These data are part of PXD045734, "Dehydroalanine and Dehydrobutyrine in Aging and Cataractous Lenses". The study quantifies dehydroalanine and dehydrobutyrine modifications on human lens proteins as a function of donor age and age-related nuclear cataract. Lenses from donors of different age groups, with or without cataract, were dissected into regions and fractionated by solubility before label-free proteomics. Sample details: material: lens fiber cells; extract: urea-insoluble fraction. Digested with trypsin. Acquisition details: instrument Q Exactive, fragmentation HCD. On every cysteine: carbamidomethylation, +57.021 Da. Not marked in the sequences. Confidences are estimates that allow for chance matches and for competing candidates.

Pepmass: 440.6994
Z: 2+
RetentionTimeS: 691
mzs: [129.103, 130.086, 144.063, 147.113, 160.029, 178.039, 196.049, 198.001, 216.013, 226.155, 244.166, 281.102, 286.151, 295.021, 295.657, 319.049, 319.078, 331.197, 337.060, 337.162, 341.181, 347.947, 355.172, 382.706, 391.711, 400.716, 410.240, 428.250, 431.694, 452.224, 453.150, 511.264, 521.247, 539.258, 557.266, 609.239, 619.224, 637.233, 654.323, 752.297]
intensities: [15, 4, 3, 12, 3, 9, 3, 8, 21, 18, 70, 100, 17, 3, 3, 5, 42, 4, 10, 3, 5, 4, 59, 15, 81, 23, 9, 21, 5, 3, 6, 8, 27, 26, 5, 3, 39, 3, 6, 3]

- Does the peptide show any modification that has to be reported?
  Yes, the peptide is modified: phosphorylation on S3.

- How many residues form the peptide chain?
  The peptide has 7 residues.

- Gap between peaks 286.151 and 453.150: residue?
  Gap 166.999: serine (S) with phosphorylation, residue mass 166.998.

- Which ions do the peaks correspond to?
  391.711  parent-H3PO4 2+
244.166  y2
355.172  b3-H3PO4
619.224  b5-H2O
539.258  b5-H3PO4
428.250  y4
226.155  y2-H2O
286.151  b2
129.103  y1-H2O
147.113  y1
410.240  y4-H2O
453.150  b3
431.694  parent-H2O 2+
331.197  y3
130.086  y1-NH3
452.224  b4-H3PO4
609.239  a5
637.233  b5

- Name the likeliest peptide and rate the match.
    RES(+79.97)PSPK - 99%